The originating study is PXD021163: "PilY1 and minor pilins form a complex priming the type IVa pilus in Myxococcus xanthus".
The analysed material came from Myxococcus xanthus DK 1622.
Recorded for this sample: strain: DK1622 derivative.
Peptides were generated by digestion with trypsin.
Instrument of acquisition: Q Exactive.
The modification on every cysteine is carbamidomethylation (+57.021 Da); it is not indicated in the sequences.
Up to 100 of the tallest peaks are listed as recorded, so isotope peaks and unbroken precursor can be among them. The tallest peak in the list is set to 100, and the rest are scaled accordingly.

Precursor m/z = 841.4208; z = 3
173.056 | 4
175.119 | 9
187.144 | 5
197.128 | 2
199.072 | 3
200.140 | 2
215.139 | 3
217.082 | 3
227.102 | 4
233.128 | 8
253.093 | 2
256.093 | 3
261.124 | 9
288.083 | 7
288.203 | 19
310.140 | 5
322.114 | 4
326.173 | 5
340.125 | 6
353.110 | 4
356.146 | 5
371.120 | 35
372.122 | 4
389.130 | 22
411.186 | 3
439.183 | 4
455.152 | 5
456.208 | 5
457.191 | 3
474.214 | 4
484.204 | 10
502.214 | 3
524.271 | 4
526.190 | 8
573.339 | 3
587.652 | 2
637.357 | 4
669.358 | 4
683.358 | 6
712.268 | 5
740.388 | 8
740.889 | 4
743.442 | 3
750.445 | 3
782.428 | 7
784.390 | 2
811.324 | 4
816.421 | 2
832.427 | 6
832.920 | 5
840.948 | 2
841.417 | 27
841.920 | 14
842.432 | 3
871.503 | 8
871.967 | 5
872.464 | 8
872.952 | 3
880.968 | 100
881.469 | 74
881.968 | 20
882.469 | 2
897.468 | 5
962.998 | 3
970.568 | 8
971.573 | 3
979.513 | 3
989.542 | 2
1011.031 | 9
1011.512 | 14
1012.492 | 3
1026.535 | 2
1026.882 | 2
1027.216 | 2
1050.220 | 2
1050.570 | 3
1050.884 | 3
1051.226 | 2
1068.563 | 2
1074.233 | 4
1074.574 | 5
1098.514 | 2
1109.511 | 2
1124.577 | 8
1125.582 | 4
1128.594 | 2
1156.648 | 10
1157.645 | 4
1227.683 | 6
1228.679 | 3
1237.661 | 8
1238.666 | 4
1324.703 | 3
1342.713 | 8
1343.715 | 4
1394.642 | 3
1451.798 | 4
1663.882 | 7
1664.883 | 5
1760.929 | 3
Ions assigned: y1 +R at 175.119; y6 at 683.358; y7 +V at 782.428; y10 +IND at 1124.577; y11 +I at 1237.661; y13 +TI at 1451.798; y15 +PD at 1663.882; y16 +P at 1760.929; y16 2+ at 880.968; y18 2+ +PY at 1011.031; b2 +DG at 173.056; b3 +D at 288.083; b4 +T at 389.130; b5 +I at 502.214; y16-H2O 2+ at 871.967; b4-H2O at 371.120; b5-H2O at 484.204; precursor 3+ at 841.417; internal TI-CO at 187.144; internal TI-H2O at 197.128; internal DT-H2O at 199.072; internal TI at 215.139; internal DT at 217.082; internal PY-CO at 233.128; internal PY at 261.124; internal PPD at 310.140; internal PPDT at 411.186; internal PPDTI at 524.271; internal PPDTII at 637.357; b4-H2O iso1 at 372.122; y16-H2O 2+ iso1 at 872.464; y16 2+ iso1 at 881.469; y16 2+ iso2 at 881.968; y16 2+ iso3 at 882.469; y10 iso1 at 1125.582; y11 iso1 at 1238.666; y15 iso1 at 1664.883
ID: DGDTIPYPPDTIIINDVGSNIHR - near certain
Modifications: none; Precursor error: -1.7 ppm; Backbone bonds with an ion: 12 of 22; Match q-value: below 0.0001; Source protein: General secretion pathway protein D (gspD, Q1D9E0); Observed mass: 2521.241 Da; Order not fixed by the main ion series: D1-G2, P6-Y7, P9-D10, T11-I12, I14-D16, G18-H22